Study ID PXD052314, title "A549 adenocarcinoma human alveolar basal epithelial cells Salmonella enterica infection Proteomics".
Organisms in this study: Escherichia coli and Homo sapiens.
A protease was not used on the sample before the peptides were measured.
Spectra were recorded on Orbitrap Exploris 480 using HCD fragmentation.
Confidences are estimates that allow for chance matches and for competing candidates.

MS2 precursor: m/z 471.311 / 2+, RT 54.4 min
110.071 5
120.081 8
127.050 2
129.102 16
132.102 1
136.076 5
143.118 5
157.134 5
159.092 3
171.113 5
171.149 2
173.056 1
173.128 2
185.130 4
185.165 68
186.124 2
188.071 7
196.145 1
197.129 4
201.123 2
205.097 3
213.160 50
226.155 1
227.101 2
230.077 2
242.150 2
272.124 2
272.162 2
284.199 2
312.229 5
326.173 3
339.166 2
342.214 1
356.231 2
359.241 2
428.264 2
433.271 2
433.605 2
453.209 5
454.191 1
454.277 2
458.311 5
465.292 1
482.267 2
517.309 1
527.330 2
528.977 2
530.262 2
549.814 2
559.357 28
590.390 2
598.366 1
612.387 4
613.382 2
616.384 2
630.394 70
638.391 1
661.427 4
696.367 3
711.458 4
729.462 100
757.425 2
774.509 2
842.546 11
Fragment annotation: 132.10: y1, 143.12: VA-CO internal, 171.11: VA internal, 173.13: TV-CO internal, 185.13: y2-H2O, 185.17: a2, 201.12: TV internal, 213.16: b2, 272.16: VAT internal, 284.20: LVA internal, 312.23: b3, 342.21: y3-NH3, 356.23: y7-H2O²⁺, 359.24: y3, 428.26: ATVR internal, 458.31: y4, 559.36: y5, 612.39: y6-H2O, 630.39: y6, 711.46: y7-H2O, 729.46: y7, 842.55: y8
Top hit: VLVATVRAL - 0.99
Modified residues: none | Calculated monoisotopic mass: 940.6070 Da | Backbone bonds with an ion: 7 of 8 | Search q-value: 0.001 | Residues whose order the peaks leave open: R7-A8